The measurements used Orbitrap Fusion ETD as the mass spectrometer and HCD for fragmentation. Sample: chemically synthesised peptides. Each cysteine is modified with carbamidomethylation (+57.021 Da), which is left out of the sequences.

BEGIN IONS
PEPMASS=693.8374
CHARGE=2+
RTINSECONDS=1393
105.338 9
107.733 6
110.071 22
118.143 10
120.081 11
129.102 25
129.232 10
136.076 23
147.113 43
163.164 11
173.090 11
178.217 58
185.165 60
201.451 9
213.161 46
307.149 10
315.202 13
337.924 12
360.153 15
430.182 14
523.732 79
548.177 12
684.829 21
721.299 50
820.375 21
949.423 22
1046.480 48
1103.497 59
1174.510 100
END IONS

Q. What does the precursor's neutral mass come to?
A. That works out to 1385.660 Da: (m/z − 1.00728) × 2.

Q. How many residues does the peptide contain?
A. It has 12 residues.

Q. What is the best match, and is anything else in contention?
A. LVAGPEVEEQCR
Certainty: 0.99
Competing matches: none found

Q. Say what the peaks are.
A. y_5+ 721.299; y_6+ +V 820.375; y_7+ +E 949.423; y_8+ +P 1046.480; y_8++ 523.732; y_9+ +G 1103.497; y_10+ +A 1174.510; b_2+ +LV 213.161; a_2+ 185.165; p-H2O++ 684.829

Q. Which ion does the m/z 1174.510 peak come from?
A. The peak at m/z 1174.510 is the ion y_10+, which here means the last 10 residues (AGPEVEEQCR), charge 1+.

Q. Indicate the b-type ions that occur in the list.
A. b2.

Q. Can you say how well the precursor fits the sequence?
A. By calculation the m/z is 693.8377, which means an error of -0.5 ppm.

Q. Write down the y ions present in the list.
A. y5, y6, y7, y8, y9 and y10.